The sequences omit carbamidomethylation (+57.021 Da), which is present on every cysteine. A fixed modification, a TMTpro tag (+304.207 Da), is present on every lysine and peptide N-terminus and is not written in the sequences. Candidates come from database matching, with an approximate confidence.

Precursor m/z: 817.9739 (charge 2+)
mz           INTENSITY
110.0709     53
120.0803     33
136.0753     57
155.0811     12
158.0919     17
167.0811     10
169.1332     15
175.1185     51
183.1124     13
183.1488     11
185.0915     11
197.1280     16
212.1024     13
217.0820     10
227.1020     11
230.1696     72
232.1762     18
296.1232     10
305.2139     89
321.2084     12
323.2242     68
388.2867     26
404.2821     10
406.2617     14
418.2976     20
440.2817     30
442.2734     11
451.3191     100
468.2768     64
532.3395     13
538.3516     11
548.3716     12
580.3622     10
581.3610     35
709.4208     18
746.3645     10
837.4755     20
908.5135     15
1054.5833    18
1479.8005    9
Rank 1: YLQQAFEK, 99%
Modified residues: only the fixed ones | Error: +0.5 ppm | Share of listed intensity explained: 47% | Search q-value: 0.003 | Species: Mus musculus | Neutral mass: 1633.933 Da | Order not shown by the fragments: none
Fragment annotation:
* 120.0803 = imm. F
* 136.0753 = imm. Y
* 305.2139 = intact tag
* 440.2817 = a1
* 451.3191 = y1
* 468.2768 = b1
* 580.3622 = y2
* 581.3610 = b2
* 709.4208 = b3
* 837.4755 = b4
* 908.5135 = b5
* 1054.5833 = y6

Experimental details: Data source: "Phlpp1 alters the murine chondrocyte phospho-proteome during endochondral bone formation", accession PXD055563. The sample was prepared from Mus musculus. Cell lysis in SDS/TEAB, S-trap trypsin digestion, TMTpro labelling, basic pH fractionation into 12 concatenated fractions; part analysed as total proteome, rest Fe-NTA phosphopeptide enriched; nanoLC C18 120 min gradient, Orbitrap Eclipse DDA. Peptides were produced with trypsin as the protease.